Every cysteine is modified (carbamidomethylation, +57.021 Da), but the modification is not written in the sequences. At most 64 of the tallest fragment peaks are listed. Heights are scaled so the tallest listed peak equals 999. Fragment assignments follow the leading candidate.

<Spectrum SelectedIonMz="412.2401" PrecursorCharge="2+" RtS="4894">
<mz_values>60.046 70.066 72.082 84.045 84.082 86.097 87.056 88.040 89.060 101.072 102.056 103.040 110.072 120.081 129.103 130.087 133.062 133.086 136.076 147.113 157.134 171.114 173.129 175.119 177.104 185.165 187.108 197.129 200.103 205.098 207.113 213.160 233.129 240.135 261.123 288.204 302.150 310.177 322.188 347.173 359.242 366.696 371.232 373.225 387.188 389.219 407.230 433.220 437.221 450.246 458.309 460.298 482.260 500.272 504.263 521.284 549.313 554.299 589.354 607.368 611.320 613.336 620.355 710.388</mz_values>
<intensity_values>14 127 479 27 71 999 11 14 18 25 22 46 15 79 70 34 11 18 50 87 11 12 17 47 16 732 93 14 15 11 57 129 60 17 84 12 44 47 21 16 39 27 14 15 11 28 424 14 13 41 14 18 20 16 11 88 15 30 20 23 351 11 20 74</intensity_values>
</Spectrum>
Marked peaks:
y1	147.113
y2	310.177
y3	407.230
y4	554.299
y5	611.320
y6	710.388
b2	213.160
y1-H2O	129.103
y1-NH3	130.087
y3-H2O	389.219
a2	185.165
int. GF-CO	177.104
int. GF	205.098
int. PY-CO	233.129
int. PY	261.123
int. GFP	302.150
P immonium	70.066
V immonium	72.082
K-NH3 immonium	84.082
L/I immonium	86.097
F immonium	120.081
Y immonium	136.076
First choice: LVGFPYK - 99%
Modifications: none
Calculated monoisotopic mass: 822.4640 Da
Intensity explained: 80%
Bonds covered: 6 of 6
Protein match: Ribosome biogenesis protein BMS1 (BMS1, Q08965)
Residues: 934-940
Species: Saccharomyces cerevisiae
Observed mass: 822.466 Da
Looks chimeric with: EKELLVAQFR, 3+, precursor 411.57. Ions: y1 175.119, y2 322.188, b3 387.188, y3 450.246, b4 500.272, y4 521.284, y5 620.355

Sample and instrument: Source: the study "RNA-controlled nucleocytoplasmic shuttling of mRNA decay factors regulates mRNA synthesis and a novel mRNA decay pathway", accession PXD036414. Species sampled: Saccharomyces cerevisiae. Sample conditions: treatment: anti-FLAG pull-down (bait Xrn1-FLAG); extract: SDS-PAGE in-gel tryptic digest. The enzyme used for digestion was trypsin. The spectra come from Q Exactive, and fragmentation was by HCD.